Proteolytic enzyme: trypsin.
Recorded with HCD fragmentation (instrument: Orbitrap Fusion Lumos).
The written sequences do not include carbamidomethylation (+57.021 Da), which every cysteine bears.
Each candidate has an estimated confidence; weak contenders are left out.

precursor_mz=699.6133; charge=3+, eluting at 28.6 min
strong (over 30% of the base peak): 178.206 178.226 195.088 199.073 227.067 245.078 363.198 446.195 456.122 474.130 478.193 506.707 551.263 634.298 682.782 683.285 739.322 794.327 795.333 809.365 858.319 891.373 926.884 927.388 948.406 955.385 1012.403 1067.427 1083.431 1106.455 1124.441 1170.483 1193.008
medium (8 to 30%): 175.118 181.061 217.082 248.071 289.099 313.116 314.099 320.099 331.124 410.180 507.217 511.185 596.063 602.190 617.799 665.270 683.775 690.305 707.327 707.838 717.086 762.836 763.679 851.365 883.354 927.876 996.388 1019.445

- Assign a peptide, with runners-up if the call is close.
  EDSCQLGHSAGPCM[Oxidation]GMTSR (secure)

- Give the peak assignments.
  - 175.118: y1
- 363.198: y3
- 551.263: y5
- 858.319: y7
- 955.385: y8
- 478.193: y8²⁺
- 1012.403: y9
- 506.707: y9²⁺
- 1083.431: y10
- 1170.483: y11
- 682.782: y13²⁺
- 739.322: y14²⁺
- 883.354: y16²⁺
- 926.884: y17²⁺
- 245.078: b2
- 634.298: y6-CH4SO
- 794.327: y7-CH4SO
- 446.195: y8-CH4SO²⁺
- 948.406: y9-CH4SO
- 1019.445: y10-CH4SO
- 707.327: y14-CH4SO²⁺
- 851.365: y16-CH4SO²⁺
- 227.067: b2-H2O
- 314.099: b3-H2O
- 474.130: b4-H2O
- 602.190: b5-H2O
- 996.388: b9-H2O
- 1067.427: b10-H2O
- 1124.441: b11-H2O
- 217.082: a2
- 195.088: int GH
- 248.071: int SC
- 289.099: int CQ
- 683.285: y13²⁺ iso1
- 927.388: y17²⁺ iso1

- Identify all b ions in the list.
  b2.

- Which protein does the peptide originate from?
  Protein AMBP (AMBP, A0A5F8A822), residues 228 to 246 (other genes whose proteins hold it: 1).